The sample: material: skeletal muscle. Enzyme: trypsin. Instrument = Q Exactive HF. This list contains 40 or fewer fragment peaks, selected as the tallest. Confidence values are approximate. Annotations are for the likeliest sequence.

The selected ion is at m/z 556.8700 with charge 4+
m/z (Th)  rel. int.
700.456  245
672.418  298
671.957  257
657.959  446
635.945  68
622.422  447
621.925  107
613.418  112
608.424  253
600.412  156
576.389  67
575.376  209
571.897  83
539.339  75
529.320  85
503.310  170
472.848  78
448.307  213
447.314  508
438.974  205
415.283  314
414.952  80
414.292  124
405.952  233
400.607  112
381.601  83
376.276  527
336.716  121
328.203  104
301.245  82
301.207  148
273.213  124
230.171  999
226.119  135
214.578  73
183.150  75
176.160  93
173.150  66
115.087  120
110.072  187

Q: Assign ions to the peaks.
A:
- 230.171: whole tag
- 376.276: y1
- 447.314: y2
- 622.422: b5++
- 415.283: b5+++
- 671.957: b6++
- 448.307: b6+++
- 575.376: y3
- 226.119: internal PQ
- 336.716: y4++
- 613.418: b5-H2O++
- 328.203: y4-NH3++
- 381.601: b4+++
- 571.897: b4++
- 472.848: b2++

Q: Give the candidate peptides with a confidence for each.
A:
1. (tmt)-K(tmt)K(tmt)PTTVPLPQAK(tmt): 99%